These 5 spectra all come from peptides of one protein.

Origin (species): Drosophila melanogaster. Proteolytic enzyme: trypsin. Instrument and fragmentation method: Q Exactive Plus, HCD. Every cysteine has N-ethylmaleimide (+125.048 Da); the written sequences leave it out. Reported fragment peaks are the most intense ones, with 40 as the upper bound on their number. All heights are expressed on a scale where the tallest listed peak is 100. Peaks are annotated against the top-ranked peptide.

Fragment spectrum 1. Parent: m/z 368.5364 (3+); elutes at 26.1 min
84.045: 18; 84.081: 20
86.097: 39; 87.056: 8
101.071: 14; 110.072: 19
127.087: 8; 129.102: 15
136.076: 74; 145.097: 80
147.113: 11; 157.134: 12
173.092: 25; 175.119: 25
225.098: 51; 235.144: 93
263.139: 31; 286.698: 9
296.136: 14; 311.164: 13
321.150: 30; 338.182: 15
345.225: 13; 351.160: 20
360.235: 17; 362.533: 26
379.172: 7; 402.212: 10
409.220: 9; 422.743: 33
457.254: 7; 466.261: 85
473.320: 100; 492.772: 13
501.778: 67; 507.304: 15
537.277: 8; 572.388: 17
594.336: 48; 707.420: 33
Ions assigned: 466.261 [y8++]; 145.097 [a2]; 501.778 [y9++]; 225.098 [int SH]; 594.336 [y5]; 86.097 [Imm-L/I]; 707.420 [y6]; 422.743 [y7++]; 362.533 [parent-H2O+++]; 173.092 [b2]; 84.081 [Imm-K-NH3]; 110.072 [Imm-H]; 129.102 [y1-H2O]; 507.304 [y4]; 338.182 [int SHL]; 296.136 [int ASH]; 492.772 [y9-H2O++]; 147.113 [y1]; 409.220 [int ASHL]; 379.172 [b4-H2O]; 457.254 [y8-H2O++]
Candidate: TASHLSGFRK
Reliability: near certain, 99%

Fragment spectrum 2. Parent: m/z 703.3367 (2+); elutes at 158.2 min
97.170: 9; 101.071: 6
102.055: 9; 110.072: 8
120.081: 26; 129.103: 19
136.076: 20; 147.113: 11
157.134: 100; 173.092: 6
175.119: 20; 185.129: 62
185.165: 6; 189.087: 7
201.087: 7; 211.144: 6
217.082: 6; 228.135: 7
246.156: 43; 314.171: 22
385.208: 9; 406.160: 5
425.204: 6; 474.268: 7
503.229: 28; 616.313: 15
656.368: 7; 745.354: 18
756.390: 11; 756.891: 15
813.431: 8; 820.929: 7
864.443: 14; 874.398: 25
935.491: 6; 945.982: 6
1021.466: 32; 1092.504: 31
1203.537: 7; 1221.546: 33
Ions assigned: 157.134 [a2]; 185.129 [b2]; 1221.546 [y9]; 1021.466 [y7]; 1092.504 [y8]; 503.229 [y3]; 120.081 [Imm-F]; 874.398 [y6]; 314.171 [b3]; 129.103 [y1-H2O]; 745.354 [y5]; 616.313 [y4]; 147.113 [y1]; 385.208 [b4]; 102.055 [Imm-E]; 201.087 [int EA]; 1203.537 [y9-H2O]; 101.071 [Imm-Q]; 173.092 [int EA-CO]; 406.160 [int FEE]
Candidate: AIEAFEEICQK
Reliability: near certain, 99%

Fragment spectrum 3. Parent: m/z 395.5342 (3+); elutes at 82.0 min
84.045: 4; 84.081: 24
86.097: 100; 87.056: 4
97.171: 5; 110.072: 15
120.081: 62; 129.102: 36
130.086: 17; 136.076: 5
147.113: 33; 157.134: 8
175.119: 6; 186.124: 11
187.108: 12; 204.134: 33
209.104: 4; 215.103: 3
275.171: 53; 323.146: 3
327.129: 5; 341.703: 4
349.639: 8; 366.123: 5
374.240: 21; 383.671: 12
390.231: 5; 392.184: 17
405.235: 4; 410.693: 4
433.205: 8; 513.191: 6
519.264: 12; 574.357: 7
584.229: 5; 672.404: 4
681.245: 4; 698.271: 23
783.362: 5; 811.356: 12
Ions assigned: 86.097 [Imm-L/I]; 120.081 [Imm-F]; 275.171 [y3]; 129.102 [y1-H2O]; 204.134 [y2]; 147.113 [y1]; 84.081 [Imm-K-NH3]; 698.271 [b5]; 374.240 [y4]; 130.086 [y1-NH3]; 110.072 [Imm-H]; 187.108 [y2-NH3]; 811.356 [b6]; 519.264 [y9++]; 186.124 [y2-H2O]; 349.639 [b5++]; 513.191 [b3]; 366.123 [int CH]; 584.229 [b4]; 783.362 [a6]; 405.235 [y8++]; 681.245 [b5-NH3]; 209.104 [int HA]; 87.056 [Imm-N]; 672.404 [y7]; 323.146 [int HAN]
Candidate: FCHANIVAGK
Reliability: near certain, 99%

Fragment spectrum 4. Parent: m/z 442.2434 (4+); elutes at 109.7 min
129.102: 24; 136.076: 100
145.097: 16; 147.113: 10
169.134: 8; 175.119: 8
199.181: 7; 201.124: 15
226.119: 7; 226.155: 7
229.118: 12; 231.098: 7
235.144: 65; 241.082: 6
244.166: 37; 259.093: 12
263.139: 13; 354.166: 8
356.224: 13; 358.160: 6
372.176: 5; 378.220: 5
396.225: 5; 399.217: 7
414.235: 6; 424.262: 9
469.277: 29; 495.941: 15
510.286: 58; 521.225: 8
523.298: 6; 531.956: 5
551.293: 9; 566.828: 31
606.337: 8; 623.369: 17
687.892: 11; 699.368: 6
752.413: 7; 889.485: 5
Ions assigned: 136.076 [Imm-Y]; 235.144 [y4++]; 510.286 [y9++]; 244.166 [y2]; 566.828 [y10++]; 469.277 [y4]; 129.102 [y1-H2O]; 623.369 [y11++]; 201.124 [int VE-CO]; 263.139 [b2]; 259.093 [int EE]; 229.118 [int VE]; 687.892 [y12++]; 147.113 [y1]; 424.262 [y7++]; 606.337 [y5]; 354.166 [int EEL-H2O]; 521.225 [b4]; 226.119 [int PQ]; 752.413 [y13++]; 226.155 [y2-H2O]; 231.098 [int EE-CO]; 414.235 [int LGDK]; 358.160 [int VEE]; 241.082 [int EE-H2O]; 378.220 [y10+++]; 372.176 [int EEL]
Candidate: YVEELLGDKLHPQPK
Reliability: near certain, 99%

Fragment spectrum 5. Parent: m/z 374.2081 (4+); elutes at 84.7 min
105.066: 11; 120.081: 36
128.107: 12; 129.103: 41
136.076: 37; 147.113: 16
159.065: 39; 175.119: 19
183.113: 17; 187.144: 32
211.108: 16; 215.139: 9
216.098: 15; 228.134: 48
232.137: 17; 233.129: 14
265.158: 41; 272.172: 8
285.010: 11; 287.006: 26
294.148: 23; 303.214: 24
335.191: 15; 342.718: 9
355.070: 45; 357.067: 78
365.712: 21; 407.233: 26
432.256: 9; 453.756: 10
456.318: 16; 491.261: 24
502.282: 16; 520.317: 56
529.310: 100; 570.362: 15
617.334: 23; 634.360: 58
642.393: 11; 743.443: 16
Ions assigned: 529.310 [y4]; 265.158 [y4++]; 136.076 [Imm-Y]; 120.081 [Imm-F]; 491.261 [b4]; 303.214 [y2]; 175.119 [y1]; 502.282 [y8++]; 743.443 [y6]; 216.098 [b2]; 335.191 [y8+++]; 642.393 [y5]; 453.756 [y7++]; 432.256 [y3]
Candidate: SQKFPYTIPEKR
Reliability: near certain, 99%

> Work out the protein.
Leucine-rich PPR motif-containing protein, mitochondrial (bsf, Q9VJ86).

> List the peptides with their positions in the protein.
AIEAFEEICQK (844-854), TASHLSGFRK (1068-1077), YVEELLGDKLHPQPK (1124-1138), FCHANIVAGK (1177-1186), SQKFPYTIPEKR (1366-1377).

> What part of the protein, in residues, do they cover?
Coverage: 58 of 1412 residues, 4%.